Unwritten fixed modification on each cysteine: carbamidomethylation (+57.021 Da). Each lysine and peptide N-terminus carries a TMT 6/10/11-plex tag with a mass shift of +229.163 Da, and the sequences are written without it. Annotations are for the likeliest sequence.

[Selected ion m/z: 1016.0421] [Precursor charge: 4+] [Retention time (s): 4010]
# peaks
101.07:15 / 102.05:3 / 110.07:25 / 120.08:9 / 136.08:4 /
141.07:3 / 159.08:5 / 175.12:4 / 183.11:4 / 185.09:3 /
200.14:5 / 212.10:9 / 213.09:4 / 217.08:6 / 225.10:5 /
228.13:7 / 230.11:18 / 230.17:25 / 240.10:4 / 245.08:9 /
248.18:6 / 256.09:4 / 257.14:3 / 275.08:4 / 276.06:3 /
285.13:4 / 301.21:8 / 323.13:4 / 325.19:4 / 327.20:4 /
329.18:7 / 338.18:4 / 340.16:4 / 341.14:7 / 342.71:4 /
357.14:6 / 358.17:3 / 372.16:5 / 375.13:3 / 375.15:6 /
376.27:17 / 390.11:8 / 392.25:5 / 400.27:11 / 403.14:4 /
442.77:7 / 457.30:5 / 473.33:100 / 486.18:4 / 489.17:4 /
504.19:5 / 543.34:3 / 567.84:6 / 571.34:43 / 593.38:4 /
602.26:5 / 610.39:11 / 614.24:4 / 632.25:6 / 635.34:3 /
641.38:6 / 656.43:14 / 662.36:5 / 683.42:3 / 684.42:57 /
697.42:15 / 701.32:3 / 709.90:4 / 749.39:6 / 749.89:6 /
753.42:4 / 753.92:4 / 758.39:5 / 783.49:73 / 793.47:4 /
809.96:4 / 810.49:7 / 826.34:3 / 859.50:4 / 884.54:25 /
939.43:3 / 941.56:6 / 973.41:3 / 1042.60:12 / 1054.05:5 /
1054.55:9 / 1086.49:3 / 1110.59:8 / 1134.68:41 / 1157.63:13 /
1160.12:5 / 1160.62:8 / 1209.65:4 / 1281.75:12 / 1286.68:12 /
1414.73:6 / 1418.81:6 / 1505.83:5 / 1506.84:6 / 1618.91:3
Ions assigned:
376.27  y1
473.33  y2
610.39  y3
697.42  y4
810.49  y5
1134.68  y8
567.84  y8^2
1281.75  y9
641.38  y9^2
1418.81  y10
709.90  y10^2
1505.83  y11
753.42  y11^2
1618.91  y12
809.96  y12^2
859.50  y13^2
1054.05  y16^2
1110.59  y17^2
1160.12  y18^2
1209.65  y19^2
301.21  b1
400.27  b2
457.30  b3
571.34  b4
684.42  b5
783.49  b6
884.54  b7
941.56  b8
1042.60  b9
1157.63  b10
1286.68  b11
1414.73  b12
793.47  y5-NH3
543.34  a4
656.43  a5
141.07  TG-H2O internal
159.08  TG internal
200.14  NI-CO internal
212.10  PN internal
217.08  TD internal
225.10  SH internal
228.13  NI internal
230.11  QT internal
245.08  DE internal
257.14  HF-CO internal
275.08  NC internal
276.06  CD internal
285.13  HF internal
325.19  PNL internal
327.20  NIV internal
329.18  TQV internal
338.18  LSH internal
340.16  QTQ-H2O internal
358.17  QTQ internal
372.16  SHF internal
375.13  CDV internal
375.15  TGTD internal
390.11  NCD internal
403.14  GTDE internal
489.17  NCDV internal
662.36  PNLLSH internal
101.07  immonium Q
102.05  immonium E
110.07  immonium H
120.08  immonium F
230.17  whole tag
753.92  y11^2 isotope
1054.55  y16^2 isotope
1160.62  y18^2 isotope
1506.84  y11 isotope
Candidate: AVGNIVTGTDEQTQVVLNCDVLSHFPNLLSHPK
Certainty: 99%
Chemical formula: C173[13C]8H292N46[15N]2O55S
Mass error: -1.6 ppm
Bond coverage: 27 of 32
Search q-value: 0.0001
Protein match: Importin subunit alpha-4 (KPNA3, O00505)
Residues: 307-339
Species: Homo sapiens
Order not shown by the fragments: T13-Q14, N18-D20, P26-L28

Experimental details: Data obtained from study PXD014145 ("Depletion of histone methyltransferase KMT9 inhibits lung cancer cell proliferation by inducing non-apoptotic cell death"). Sample from Homo sapiens. Sample details: strain: A549; material: cells; time: 3 days after transfection; medium: DMEM with 10% fetal calf serum; mixed conditions: siControl and siKMT9alpha knock-down, 4 replicates each. Proteins were cut into peptides with trypsin. The fragmentation method was HCD, and the measurements were made on Q Exactive.